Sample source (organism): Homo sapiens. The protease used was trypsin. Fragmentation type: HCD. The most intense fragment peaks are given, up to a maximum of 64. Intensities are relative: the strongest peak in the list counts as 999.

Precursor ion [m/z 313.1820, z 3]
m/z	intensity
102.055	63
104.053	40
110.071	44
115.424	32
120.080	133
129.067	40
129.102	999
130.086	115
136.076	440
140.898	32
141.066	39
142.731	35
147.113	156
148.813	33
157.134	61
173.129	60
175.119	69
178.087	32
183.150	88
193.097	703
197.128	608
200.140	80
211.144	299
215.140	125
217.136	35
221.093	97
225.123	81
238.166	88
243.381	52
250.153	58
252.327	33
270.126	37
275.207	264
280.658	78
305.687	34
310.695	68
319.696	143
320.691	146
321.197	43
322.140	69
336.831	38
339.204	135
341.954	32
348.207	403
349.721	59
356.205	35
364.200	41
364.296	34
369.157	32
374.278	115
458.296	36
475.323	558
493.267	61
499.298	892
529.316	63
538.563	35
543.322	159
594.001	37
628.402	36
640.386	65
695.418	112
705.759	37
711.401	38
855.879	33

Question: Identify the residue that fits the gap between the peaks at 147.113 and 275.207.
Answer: The distance between the peaks is 128.094, which fits the residue mass of lysine (K), 128.095.

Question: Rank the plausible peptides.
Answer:
1. ELGYTVKK | firm, 99%

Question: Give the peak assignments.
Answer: y1 = 147.113 | y2 = 275.207 | y3 = 374.278 | y4 = 475.323 | y4^2+ = 238.166 | y5^2+ = 319.696 | y6 = 695.418 | y6^2+ = 348.207 | y1-H2O = 129.102 | y1-NH3 = 130.086 | y4-NH3 = 458.296 | y5-H2O^2+ = 310.695 | y6-H2O^2+ = 339.204 | b2-H2O = 225.123 | a1 = 102.055 | a2 = 215.140 | int GYT = 322.140 | Y immonium = 136.076

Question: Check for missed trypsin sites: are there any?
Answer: 1, after K7.